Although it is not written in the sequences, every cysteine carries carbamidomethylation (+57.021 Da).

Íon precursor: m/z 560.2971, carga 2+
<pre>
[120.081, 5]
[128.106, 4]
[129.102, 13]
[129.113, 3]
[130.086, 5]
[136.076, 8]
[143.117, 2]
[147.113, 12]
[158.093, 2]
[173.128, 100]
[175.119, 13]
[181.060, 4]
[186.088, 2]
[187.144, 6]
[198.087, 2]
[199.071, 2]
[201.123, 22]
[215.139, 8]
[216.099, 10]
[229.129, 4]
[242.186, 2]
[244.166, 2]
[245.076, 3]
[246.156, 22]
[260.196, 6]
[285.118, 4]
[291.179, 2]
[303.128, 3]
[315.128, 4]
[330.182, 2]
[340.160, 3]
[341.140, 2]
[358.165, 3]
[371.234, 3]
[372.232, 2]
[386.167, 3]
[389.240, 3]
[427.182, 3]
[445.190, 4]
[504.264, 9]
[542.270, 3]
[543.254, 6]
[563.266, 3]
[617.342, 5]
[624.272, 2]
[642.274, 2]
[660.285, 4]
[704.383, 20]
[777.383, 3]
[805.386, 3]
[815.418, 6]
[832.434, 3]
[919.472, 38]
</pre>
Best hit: SISQSIDEIK, probability 99%
Modifications: none
Backbone bonds with an ion: 8 of 9
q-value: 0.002
Cleavage: one end was not made by the enzyme
Order not shown by the fragments: S1-I2
Ion assignments: 129.102 y1-H2O, 130.086 y1-NH3, 147.113 y1, 173.128 a2, 198.087 int SQ-H2O, 201.123 b2, 216.099 int SQ, 242.186 y2-H2O, 245.076 int DE, 260.196 y2, 285.118 int SQS-H2O, 303.128 int SQS, 371.234 y3-H2O, 389.240 y3, 445.190 int SIDE, 504.264 y4, 617.342 y5, 704.383 y6, 815.418 y7-NH3, 832.434 y7, 919.472 y8

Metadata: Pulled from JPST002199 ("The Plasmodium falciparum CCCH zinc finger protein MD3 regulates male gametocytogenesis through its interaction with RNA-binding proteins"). Experimental condition: organism: Plasmodium falciparum. The protease here was trypsin. The peptide ions were fragmented by HCD.